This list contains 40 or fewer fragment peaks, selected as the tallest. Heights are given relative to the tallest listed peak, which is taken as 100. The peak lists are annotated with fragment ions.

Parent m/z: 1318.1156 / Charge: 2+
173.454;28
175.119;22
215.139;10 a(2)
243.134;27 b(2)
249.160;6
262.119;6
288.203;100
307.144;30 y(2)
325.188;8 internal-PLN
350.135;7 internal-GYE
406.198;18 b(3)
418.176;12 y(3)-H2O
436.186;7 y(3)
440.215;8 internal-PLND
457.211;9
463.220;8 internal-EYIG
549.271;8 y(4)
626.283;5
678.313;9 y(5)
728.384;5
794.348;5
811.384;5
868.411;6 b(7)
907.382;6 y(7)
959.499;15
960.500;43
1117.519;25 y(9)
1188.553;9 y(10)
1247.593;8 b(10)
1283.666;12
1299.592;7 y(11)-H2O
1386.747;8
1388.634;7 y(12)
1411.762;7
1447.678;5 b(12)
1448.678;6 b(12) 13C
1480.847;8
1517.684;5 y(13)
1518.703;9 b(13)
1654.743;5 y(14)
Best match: LEYIGYELHEAEAPLNDELEC[Carbamidomethyl]K
ID confidence: very high
PTMs: carbamidomethylation on C21
Elemental formula: C116H175N27O41S
Bond coverage: 13 of 21
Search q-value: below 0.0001
Taxon: Fusobacterium nucleatum
Neutral mass: 2634.217 Da

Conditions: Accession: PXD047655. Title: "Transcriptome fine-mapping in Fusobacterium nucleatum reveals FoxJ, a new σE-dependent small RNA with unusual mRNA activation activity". Derived from Fusobacterium nucleatum subsp. nucleatum ATCC 23726. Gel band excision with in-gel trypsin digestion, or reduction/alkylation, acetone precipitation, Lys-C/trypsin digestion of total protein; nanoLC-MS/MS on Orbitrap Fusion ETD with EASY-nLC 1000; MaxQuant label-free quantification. The sample: strain: ATCC 23726; material: cells; genome: NZ_CP028109.1. The peptides result from digestion with trypsin. Fragment spectra were generated by HCD and measured on Orbitrap Fusion.